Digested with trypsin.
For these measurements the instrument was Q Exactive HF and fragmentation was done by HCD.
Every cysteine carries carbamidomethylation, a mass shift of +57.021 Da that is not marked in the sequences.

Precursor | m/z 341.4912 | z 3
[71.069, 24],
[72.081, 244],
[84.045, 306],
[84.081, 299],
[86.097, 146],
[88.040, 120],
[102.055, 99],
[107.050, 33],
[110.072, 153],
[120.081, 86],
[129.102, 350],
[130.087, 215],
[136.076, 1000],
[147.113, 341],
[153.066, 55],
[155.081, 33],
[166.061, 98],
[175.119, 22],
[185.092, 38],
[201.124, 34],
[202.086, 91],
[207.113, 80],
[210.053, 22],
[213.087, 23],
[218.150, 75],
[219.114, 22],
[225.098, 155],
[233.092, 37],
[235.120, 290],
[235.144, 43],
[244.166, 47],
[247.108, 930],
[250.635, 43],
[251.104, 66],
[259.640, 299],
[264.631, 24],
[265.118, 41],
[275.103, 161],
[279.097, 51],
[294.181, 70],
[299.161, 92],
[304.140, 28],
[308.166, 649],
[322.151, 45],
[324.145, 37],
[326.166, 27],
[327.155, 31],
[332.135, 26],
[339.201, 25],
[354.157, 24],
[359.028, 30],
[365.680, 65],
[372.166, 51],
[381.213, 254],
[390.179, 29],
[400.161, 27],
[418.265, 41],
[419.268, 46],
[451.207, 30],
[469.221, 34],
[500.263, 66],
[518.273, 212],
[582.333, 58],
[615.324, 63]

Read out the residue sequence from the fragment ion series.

Taking the precursor at m/z 341.4912 with its charge of 3+, we get a neutral mass of 1021.452 Da.

In the y series, reading runs from the C-terminus and begins at water plus a proton (19.018):
y1 147.113: +128.095 = K
y2 294.181: +147.068 = F
y3 381.213: +87.032 = S
y4 518.273: +137.060 = H
y5 615.324: +97.051 = P
Between the last y ion and the whole peptide (MH+): 407.14 = an unread stretch

Putting the steps together: [407.14]PHSFK. This is not a full sequence.

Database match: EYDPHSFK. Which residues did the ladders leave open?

- EYD: calculated 407.133, observed 407.14
The peptide's calculated mass is 1021.451 Da.

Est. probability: 99%
Fragment ions: immonium E-H2O at 84.045 | immonium K-NH3 at 84.081 | immonium D at 88.040 | a1 at 102.055 | immonium H at 110.072 | immonium F at 120.081 | y1-H2O at 129.102 | y1-NH3 at 130.087 | immonium Y at 136.076 | y1 at 147.113 | int DP-CO at 185.092 | int DP at 213.087 | int HS at 225.098 | int PH at 235.120 | y4-H2O++ at 250.635 | int YD-CO at 251.104 | y4++ at 259.640 | a2 at 265.118 | b2-H2O at 275.103 | int YD at 279.097 | y2 at 294.181 | y5-H2O++ at 299.161 | int PHS-H2O at 304.140 | y5++ at 308.166 | int PHS at 322.151 | int HSF-H2O at 354.157 | y6++ at 365.680 | int HSF at 372.166 | y3 at 381.213 | int PHSF at 469.221 | y4-H2O at 500.263 | y4 at 518.273 | y5 at 615.324